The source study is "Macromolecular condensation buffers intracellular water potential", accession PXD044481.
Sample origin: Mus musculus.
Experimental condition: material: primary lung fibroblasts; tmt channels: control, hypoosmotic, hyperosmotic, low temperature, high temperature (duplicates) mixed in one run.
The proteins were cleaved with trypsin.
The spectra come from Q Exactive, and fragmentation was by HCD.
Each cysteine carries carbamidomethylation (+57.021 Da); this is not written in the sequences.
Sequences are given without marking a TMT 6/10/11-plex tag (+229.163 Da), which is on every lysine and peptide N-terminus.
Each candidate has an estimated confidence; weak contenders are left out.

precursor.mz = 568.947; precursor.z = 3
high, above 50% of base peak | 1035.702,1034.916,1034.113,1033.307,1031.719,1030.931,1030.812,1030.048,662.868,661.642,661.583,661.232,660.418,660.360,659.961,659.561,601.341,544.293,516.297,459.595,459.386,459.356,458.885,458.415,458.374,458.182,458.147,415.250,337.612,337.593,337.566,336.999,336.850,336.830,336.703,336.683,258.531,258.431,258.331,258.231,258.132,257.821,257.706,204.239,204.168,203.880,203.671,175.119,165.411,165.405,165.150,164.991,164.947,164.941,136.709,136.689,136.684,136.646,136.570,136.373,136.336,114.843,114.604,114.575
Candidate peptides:
  GQECGSQQAVQQR: very likely
Calculated mass: 1703.8212 Da
Intensity explained: 8%
Ion assignments:
y1	175.119
y5	601.341
b2	415.250
b3	544.293
a3	516.297